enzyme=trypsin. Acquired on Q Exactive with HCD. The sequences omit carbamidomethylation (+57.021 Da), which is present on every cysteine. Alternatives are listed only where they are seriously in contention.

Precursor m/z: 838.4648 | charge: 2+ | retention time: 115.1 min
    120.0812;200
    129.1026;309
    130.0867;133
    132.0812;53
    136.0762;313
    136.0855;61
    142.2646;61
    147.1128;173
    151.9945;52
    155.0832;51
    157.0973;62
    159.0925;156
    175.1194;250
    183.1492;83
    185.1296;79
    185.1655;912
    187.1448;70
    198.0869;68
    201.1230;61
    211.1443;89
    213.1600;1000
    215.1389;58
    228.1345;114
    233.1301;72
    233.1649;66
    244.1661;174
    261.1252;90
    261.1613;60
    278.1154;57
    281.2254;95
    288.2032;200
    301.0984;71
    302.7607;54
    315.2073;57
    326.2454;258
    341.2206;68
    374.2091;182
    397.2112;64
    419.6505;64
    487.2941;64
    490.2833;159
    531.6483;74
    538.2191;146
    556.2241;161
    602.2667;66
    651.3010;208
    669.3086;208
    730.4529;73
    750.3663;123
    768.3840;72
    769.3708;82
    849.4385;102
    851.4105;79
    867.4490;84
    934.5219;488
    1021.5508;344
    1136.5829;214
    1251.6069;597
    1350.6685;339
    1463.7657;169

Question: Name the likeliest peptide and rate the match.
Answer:
  IVIVDDSPFSIAMLR 90%

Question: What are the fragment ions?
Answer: 175.12 y1, 288.20 y2, 490.28 y4, 934.52 y8, 1021.55 y9, 1136.58 y10, 1251.61 y11, 1350.67 y12, 1463.77 y13, 213.16 b2, 326.25 b3, 185.17 a2, 185.13 internal IA, 201.12 internal SI, 120.08 Imm-F

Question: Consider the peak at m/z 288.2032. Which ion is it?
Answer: The peak at m/z 288.2032 is assigned to y2, which represents the last 2 residues (LR), charge 1+.

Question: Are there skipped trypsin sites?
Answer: None.

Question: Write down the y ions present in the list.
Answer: y1, y2, y4, y8, y9, y10, y11, y12 and y13.